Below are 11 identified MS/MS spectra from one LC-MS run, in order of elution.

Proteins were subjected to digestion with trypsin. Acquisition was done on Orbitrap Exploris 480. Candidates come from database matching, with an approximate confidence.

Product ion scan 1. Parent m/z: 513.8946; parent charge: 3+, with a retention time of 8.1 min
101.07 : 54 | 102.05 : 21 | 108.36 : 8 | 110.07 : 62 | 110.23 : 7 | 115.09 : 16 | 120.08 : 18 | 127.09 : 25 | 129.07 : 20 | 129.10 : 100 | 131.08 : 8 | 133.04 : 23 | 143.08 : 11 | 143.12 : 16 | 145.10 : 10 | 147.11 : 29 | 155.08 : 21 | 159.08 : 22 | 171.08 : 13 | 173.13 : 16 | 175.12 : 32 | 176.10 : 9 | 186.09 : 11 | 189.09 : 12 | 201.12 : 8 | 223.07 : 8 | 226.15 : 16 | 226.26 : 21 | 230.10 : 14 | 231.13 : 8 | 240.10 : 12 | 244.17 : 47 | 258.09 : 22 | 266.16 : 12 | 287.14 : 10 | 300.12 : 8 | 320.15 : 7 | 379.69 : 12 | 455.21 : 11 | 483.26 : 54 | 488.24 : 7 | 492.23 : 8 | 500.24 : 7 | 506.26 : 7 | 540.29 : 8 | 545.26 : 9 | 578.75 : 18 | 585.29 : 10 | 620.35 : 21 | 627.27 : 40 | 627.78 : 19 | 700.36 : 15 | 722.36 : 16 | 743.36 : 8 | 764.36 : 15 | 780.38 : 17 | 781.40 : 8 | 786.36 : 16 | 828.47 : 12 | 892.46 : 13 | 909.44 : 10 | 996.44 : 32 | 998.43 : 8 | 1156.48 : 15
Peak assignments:
imm(Q)	101.07
imm(E)	102.05
a(2)	131.08
imm(C(cam))	133.04
b(2)	159.08
y(1)	175.12
b(3)	287.14
y(7)++	455.21
y(9)++	578.75
y(5)	620.35
y(10)++	627.27
y(6)	780.38
y(7)	909.44
y(8)	996.44
y(9)	1156.48
Peptide call: TGQPC[+57.0215]SEC[+57.0215]PGKYR
Confidence in the match: confident, 99%
Not ruled out: none
Mass error: +0.9 ppm | Share of listed intensity explained: 28% | Cleavages seen: 8 of 12 | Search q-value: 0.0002

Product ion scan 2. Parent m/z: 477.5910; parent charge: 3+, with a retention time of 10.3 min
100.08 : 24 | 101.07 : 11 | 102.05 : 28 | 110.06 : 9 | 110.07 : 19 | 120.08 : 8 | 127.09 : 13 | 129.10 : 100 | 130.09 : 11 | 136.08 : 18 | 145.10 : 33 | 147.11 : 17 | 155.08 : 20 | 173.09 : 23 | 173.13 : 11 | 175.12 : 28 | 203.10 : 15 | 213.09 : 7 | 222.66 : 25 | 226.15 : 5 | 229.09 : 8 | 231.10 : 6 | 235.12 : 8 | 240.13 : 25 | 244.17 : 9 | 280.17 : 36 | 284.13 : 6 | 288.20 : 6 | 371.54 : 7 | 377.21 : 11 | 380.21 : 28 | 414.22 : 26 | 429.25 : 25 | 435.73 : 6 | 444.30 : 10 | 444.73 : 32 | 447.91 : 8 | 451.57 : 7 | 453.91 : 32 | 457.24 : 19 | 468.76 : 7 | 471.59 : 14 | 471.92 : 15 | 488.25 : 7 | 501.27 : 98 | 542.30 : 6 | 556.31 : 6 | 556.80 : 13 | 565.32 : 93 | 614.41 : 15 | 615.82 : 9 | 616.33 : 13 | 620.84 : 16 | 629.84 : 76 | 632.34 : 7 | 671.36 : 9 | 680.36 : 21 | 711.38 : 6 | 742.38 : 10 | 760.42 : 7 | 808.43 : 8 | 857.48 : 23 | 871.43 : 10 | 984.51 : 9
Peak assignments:
imm(E)	102.05
a(2)	145.10
b(2)-H2O	155.08
b(2)	173.09
y(1)	175.12
int. TE-CO	203.10
int. TE-H2O	213.09
y(3)++	222.66
int. TE	231.10
y(4)++	280.17
b(3)-H2O	284.13
y(2)	288.20
y(9)+++	377.21
y(6)++	380.21
y(7)-H2O++	435.73
y(3)	444.30
y(7)++	444.73
y(11)+++	453.91
p-H2O+++	471.59
p-H2O+++ 13C	471.92
y(8)++	501.27
y(4)-NH3	542.30
y(9)-H2O++	556.31
y(9)-NH3++	556.80
y(9)++	565.32
y(10)-H2O++	620.84
y(10)++	629.84
y(11)++	680.36
y(6)-NH3	742.38
y(7)-NH3	871.43
y(8)-NH3	984.51
Peptide call: ATEKLEAEDRLR
Confidence in the match: confident, 99%
Not ruled out: none
Mass error: -0.9 ppm | Share of listed intensity explained: 60% | Cleavages seen: 10 of 11 | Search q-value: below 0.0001

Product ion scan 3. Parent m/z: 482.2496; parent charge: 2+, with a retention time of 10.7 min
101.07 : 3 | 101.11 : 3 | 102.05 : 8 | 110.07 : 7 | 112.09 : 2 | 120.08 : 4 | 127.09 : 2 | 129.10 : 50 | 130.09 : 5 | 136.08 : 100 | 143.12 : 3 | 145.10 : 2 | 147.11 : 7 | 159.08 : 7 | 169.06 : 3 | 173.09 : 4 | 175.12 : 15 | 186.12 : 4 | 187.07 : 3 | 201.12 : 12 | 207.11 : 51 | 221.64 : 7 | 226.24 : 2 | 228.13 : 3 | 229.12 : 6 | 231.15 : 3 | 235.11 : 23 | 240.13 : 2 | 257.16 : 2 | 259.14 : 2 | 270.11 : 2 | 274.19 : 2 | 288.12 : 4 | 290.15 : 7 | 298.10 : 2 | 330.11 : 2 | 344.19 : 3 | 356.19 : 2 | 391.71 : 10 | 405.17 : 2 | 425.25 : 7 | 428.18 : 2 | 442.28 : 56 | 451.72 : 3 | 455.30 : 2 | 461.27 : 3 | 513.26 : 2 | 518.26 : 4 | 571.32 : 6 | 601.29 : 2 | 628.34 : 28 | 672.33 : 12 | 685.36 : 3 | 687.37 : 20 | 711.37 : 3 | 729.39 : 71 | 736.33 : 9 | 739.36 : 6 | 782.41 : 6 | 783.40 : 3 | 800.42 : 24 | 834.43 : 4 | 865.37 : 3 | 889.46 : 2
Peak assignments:
imm(E)	102.05
imm(R-NH3)	112.09
imm(Y)	136.08
int. AT-CO	145.10
int. TG	159.08
int. GE-H2O	169.06
int. AT	173.09
y(1)	175.12
int. GE	187.07
a(2)	207.11
y(4)++	221.64
b(2)	235.11
y(2)-NH3	257.16
int. TGE-H2O	270.11
y(2)	274.19
int. TGE	288.12
y(7)-H2O++	356.19
y(8)-H2O++	391.71
y(4)-NH3	425.25
y(4)	442.28
y(5)	571.32
y(6)	628.34
y(7)-H2O	711.37
y(7)	729.39
y(8)-H2O	782.41
y(8)-NH3	783.40
y(8)	800.42
Peptide call: YATGEPAVR
Confidence in the match: confident, 99%
Not ruled out: none
Mass error: +2.6 ppm | Share of listed intensity explained: 68% | Cleavages seen: 7 of 8 | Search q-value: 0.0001

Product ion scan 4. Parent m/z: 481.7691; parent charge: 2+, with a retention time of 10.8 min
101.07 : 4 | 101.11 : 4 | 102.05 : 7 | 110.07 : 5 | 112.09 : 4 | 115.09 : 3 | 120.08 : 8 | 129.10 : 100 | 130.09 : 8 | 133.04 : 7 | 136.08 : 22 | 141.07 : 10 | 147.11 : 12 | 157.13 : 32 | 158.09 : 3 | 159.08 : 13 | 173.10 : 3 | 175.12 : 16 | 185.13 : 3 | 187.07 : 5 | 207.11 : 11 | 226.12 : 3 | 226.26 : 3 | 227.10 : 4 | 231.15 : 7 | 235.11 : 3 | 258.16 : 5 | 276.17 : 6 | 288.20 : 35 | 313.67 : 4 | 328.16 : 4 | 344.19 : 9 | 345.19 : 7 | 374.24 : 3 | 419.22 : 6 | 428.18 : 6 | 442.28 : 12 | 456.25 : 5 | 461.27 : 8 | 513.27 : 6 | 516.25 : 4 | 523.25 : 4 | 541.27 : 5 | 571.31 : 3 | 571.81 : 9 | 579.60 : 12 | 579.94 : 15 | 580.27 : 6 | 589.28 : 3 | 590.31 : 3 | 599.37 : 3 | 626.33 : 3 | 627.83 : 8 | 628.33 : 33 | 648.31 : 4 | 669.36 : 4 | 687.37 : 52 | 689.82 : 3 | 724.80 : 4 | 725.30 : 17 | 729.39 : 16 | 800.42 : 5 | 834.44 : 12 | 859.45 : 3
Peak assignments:
a(1)	101.11
imm(E)	102.05
imm(F)	120.08
y(1)-H2O	129.10
y(1)-NH3	130.09
y(1)	147.11
b(2)-H2O	258.16
b(2)	276.17
y(6)++	344.19
y(3)	374.24
int. PESN	428.18
y(4)	461.27
int. PESNL	541.27
y(5)	590.31
y(6)-H2O	669.36
y(6)	687.37
y(7)	834.44
Peptide call: KFPESNLK
Confidence in the match: confident, 99%
Not ruled out: none
Mass error: +0.4 ppm | Share of listed intensity explained: 39% | Cleavages seen: 6 of 7 | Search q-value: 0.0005

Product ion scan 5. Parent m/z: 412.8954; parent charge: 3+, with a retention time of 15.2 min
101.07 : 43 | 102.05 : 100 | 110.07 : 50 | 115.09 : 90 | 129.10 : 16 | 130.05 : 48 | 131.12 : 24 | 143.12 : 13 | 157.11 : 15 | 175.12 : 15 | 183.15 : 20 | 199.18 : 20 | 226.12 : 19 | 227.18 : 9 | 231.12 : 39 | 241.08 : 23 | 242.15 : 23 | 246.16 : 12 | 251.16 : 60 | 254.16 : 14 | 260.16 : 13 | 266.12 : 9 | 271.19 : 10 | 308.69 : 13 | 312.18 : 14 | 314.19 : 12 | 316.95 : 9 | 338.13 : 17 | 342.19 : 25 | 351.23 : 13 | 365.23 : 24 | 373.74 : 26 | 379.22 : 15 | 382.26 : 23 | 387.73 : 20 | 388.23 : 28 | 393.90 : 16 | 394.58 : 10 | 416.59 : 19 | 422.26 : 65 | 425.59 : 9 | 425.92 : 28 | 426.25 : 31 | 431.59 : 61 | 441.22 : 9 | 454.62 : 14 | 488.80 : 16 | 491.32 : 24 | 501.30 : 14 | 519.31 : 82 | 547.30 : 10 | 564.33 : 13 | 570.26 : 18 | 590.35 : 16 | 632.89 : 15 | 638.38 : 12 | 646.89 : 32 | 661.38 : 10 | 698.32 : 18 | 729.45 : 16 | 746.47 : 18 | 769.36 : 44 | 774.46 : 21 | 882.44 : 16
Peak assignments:
imm(Q)	101.07
imm(E)	102.05
imm(H)	110.07
y(1)-H2O	157.11
y(1)	175.12
b(2)	242.15
y(2)	312.18
y(3)	441.22
y(4)	570.26
y(5)	698.32
y(6)	769.36
y(7)	882.44
Peptide call: LQLLAQEEHR
Confidence in the match: fairly confident, 90%
Not ruled out: none
Mass error: +1.7 ppm | Share of listed intensity explained: 23% | Cleavages seen: 8 of 9 | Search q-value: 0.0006

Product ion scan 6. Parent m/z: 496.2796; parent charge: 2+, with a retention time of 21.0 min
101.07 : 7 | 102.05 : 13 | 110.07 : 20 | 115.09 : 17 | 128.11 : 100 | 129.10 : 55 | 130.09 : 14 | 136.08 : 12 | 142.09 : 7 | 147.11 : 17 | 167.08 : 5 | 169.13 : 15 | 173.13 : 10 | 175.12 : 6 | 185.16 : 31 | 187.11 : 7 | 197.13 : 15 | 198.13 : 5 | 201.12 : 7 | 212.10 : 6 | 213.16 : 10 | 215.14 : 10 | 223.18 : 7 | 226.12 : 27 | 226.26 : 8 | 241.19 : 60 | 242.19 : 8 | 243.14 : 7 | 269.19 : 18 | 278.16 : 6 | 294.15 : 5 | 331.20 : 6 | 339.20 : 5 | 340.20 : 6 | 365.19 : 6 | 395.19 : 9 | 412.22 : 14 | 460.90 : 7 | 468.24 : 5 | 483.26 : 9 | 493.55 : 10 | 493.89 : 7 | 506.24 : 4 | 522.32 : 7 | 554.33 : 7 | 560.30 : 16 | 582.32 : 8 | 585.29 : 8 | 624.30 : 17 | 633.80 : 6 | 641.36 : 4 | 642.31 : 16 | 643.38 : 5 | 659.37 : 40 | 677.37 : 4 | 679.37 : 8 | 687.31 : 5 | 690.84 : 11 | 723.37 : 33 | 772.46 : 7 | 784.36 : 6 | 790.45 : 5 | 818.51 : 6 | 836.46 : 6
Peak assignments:
imm(Q)	101.07
a(1)	128.11
y(1)-H2O	129.10
y(1)-NH3	130.09
y(1)	147.11
a(2)	241.19
b(2)	269.19
y(2)	294.15
y(3)-CH4SO	331.20
y(3)	395.19
y(5)-CH4SO	560.30
y(5)	624.30
y(6)-CH4SO	659.37
y(6)	723.37
y(7)-CH4SO	772.46
y(7)	836.46
Peptide call: [+42.0106]-LIVTQTM[+15.9949]K
Confidence in the match: confident, 99%
Not ruled out: none
Mass error: +2.7 ppm | Share of listed intensity explained: 48% | Cleavages seen: 6 of 7 | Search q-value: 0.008

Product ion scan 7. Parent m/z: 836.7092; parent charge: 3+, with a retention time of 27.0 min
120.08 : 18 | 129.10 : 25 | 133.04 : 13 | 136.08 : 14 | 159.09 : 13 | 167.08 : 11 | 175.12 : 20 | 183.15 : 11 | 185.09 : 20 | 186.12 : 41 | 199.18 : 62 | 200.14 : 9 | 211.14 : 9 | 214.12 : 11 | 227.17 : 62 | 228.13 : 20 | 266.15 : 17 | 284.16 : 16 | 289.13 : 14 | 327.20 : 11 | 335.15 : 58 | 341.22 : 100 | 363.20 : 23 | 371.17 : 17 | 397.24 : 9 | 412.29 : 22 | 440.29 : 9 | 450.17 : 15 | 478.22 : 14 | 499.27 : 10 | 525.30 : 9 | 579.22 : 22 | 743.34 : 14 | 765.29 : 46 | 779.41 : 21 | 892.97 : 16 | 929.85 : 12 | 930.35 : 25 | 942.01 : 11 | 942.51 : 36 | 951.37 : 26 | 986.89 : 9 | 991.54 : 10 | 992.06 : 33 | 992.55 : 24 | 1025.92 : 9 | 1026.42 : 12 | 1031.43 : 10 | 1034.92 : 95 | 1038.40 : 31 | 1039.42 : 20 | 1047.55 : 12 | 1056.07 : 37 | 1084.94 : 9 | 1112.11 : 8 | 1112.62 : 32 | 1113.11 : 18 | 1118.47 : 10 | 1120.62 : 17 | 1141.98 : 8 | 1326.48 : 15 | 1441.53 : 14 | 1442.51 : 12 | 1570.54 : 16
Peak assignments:
imm(C(cam))	133.04
imm(W)	159.09
y(1)	175.12
int. PL-CO	183.15
int. NV-CO	186.12
a(2)	199.18
int. LN-CO	200.14
int. PL	211.14
int. NV	214.12
b(2)	227.17
int. LN	228.13
int. C[+57.0215]K	289.13
int. LNV	327.20
y(2)	335.15
b(3)	341.22
int. PLC[+57.0215]	371.17
a(4)	412.29
b(4)	440.29
y(3)	450.17
int. PLC[+57.0215]K	499.27
b(9)-H2O++	525.30
y(4)	579.22
int. PLC[+57.0215]KED	743.34
y(5)	765.29
y(13)++	929.85
y(13)++ 13C	930.35
y(6)	951.37
y(15)-H2O++	1025.92
y(15)-H2O++ 13C	1026.42
y(15)++	1034.92
y(7)	1038.40
y(9)	1326.48
y(10)	1441.53
y(11)	1570.54
Peptide call: ILNVPLC[+57.0215]KEDC[+57.0215]QSWWEDC[+57.0215]R
Confidence in the match: confident, 99%
Not ruled out: none
Mass error: +1.0 ppm | Share of listed intensity explained: 63% | Cleavages seen: 14 of 18 | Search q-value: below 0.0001

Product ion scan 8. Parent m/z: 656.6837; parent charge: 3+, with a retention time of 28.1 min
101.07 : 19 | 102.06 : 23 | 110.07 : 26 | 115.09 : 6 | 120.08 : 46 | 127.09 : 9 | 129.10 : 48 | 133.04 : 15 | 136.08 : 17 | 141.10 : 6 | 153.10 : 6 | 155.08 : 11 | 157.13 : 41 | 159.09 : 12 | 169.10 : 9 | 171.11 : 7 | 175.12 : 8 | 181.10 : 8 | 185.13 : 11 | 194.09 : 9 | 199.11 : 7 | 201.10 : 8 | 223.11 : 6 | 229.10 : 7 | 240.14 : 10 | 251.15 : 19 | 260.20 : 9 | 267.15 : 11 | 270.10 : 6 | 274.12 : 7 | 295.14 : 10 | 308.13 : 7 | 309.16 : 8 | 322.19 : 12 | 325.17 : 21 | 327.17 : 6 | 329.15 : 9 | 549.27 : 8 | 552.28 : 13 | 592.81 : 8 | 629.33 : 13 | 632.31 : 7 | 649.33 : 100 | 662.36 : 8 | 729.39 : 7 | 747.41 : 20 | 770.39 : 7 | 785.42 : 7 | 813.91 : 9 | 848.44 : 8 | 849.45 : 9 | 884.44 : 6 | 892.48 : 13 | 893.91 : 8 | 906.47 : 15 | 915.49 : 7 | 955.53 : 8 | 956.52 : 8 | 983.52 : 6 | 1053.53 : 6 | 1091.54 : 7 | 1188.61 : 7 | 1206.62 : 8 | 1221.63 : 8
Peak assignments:
imm(E)	102.06
imm(F)	120.08
a(2)	127.09
imm(Y)	136.08
b(2)	155.08
y(1)	175.12
y(2)	322.19
y(5)++	325.17
y(4)	552.28
y(5)-NH3	632.31
y(5)	649.33
b(7)-H2O	729.39
b(7)	747.41
y(7)	849.45
y(8)	906.47
b(9)	915.49
y(9)	1053.53
b(12)-H2O	1188.61
b(12)	1206.62
y(11)	1221.63
Peptide call: GPSTYKIPAFGSIPTEFR
Confidence in the match: fairly confident, 90%
Not ruled out: none
Mass error: +7.1 ppm | Share of listed intensity explained: 43% | Cleavages seen: 10 of 17 | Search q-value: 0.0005

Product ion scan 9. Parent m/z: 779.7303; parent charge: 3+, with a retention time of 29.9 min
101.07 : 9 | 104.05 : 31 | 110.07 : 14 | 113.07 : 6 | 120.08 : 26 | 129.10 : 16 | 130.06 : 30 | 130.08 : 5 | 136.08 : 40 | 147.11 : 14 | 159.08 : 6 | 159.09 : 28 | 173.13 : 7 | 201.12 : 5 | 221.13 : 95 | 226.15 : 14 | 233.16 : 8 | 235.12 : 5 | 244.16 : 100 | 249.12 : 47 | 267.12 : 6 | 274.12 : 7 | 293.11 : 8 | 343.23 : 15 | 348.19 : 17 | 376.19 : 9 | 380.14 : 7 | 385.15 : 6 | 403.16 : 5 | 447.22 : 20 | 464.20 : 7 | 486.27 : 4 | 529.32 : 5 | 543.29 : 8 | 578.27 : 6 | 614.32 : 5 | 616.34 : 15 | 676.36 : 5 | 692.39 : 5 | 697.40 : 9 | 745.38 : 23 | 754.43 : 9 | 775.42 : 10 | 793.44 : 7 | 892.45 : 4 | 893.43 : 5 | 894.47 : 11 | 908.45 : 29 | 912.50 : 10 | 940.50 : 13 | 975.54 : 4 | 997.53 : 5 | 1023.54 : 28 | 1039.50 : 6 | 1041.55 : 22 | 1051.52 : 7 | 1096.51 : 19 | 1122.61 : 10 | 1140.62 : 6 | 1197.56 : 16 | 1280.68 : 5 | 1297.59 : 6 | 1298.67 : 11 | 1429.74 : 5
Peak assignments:
imm(M)	104.05
imm(H)	110.07
imm(F)	120.08
y(1)-H2O	129.10
y(1)-NH3	130.08
imm(Y)	136.08
y(1)	147.11
int. TG	159.08
imm(W)	159.09
int. TV-CO	173.13
int. TV	201.12
a(2)	221.13
y(2)-H2O	226.15
y(2)	244.16
b(2)	249.12
int. SW	274.12
int. YE	293.11
y(3)	343.23
b(3)	348.19
int. YES	380.14
int. ESW-H2O	385.15
int. ESW	403.16
y(5)	616.34
b(6)	697.40
y(6)	745.38
y(7)	908.45
a(8)	912.50
b(8)	940.50
b(9)-H2O	1023.54
y(8)	1039.50
b(9)	1041.55
y(9)	1096.51
b(10)-H2O	1122.61
b(10)	1140.62
y(10)	1197.56
b(12)-H2O	1280.68
Peptide call: TFVVIHGWTVTGMYESWVPK
Confidence in the match: confident, 99%
Not ruled out: none
Mass error: +1.2 ppm | Share of listed intensity explained: 77% | Cleavages seen: 14 of 19 | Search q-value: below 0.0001

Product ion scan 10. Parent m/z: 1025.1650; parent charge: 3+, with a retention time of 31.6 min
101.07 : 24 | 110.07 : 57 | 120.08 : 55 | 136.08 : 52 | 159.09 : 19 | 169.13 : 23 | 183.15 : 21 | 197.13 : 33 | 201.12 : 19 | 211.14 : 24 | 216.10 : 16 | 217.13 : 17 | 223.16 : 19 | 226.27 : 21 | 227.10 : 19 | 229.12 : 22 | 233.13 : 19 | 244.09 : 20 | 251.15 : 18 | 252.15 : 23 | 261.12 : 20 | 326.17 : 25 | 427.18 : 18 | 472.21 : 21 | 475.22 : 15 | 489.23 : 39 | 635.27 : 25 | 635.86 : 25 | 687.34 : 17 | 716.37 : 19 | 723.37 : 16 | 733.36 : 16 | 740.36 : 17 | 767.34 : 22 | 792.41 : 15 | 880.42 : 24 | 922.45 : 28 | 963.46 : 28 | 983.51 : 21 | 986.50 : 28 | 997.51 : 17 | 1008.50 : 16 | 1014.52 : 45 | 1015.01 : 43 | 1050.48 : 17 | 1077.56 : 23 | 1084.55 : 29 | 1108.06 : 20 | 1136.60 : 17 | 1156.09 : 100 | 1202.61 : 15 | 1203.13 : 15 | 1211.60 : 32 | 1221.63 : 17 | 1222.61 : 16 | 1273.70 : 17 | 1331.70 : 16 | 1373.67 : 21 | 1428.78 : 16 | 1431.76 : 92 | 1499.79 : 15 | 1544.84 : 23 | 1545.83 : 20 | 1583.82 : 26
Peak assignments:
imm(Q)	101.07
imm(H)	110.07
imm(F)	120.08
imm(Y)	136.08
imm(W)	159.09
int. LP-CO	183.15
a(2)	201.12
int. LP	211.14
int. NT	216.10
int. LH-CO	223.16
int. PE	227.10
b(2)	229.12
int. EN	244.09
int. LH	251.15
int. PEAE	427.18
b(4)	472.21
b(5)	635.27
y(5)	723.37
y(7)	983.51
y(17)++	1014.52
y(8)	1084.55
y(19)++	1156.09
y(20)-NH3++	1211.60
y(9)	1221.63
y(11)	1431.76
y(12)	1544.84
Peptide call: LDENYQPWGPEAELPLHTLFFNTWR
Confidence in the match: fairly confident, 90%
Not ruled out: none
Mass error: -1.2 ppm | Share of listed intensity explained: 51% | Cleavages seen: 11 of 24 | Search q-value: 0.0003

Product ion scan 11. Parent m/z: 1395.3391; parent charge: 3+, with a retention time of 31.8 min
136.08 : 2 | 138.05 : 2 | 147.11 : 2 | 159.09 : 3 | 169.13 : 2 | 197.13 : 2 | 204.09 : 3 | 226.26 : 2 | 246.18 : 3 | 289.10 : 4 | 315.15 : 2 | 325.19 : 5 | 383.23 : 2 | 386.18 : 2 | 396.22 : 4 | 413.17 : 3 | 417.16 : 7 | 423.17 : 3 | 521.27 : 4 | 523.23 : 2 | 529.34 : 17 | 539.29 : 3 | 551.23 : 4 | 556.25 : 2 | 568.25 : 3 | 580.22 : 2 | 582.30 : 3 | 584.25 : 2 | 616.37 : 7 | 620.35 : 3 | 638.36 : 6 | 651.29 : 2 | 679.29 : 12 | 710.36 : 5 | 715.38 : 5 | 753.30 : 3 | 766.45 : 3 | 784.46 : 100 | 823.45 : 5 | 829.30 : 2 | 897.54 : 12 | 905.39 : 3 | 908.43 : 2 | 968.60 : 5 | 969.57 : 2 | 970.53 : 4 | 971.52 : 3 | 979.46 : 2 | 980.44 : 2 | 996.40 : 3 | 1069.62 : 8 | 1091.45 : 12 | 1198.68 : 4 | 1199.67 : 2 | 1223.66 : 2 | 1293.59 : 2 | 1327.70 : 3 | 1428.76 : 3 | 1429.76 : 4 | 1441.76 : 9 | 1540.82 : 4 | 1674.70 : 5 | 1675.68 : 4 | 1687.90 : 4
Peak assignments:
imm(Y)	136.08
y(1)	147.11
imm(W)	159.09
int. PV-CO	169.13
int. PV	197.13
y(2)	246.18
int. C[+57.0215]GA	289.10
int. WQ	315.15
int. PVQ	325.19
int. TAIP	383.23
int. QAW	386.18
int. PVQA	396.22
int. PEGE	413.17
int. C[+57.0215]GAQ	417.16
b(3)	423.17
y(5)	529.34
int. PASPSV	539.29
b(5)	551.23
int. PVQAW	582.30
int. PQDGW	584.25
y(6)	616.37
a(6)	651.29
b(6)	679.29
int. PVQAWQ	710.36
y(8)-H2O	766.45
y(8)	784.46
y(9)	897.54
b(8)	905.39
y(11)	1069.62
b(10)	1091.45
y(12)	1198.68
y(13)	1327.70
y(14)	1441.76
y(15)	1540.82
b(15)	1674.70
y(16)	1687.90
Peptide call: YVC[+57.0215]GAQPEGEPQDGWPVQAWQLFVNEETAIPASPSVVK
Confidence in the match: fairly confident, 90%
Not ruled out: none
Mass error: -1.0 ppm | Share of listed intensity explained: 76% | Cleavages seen: 18 of 37 | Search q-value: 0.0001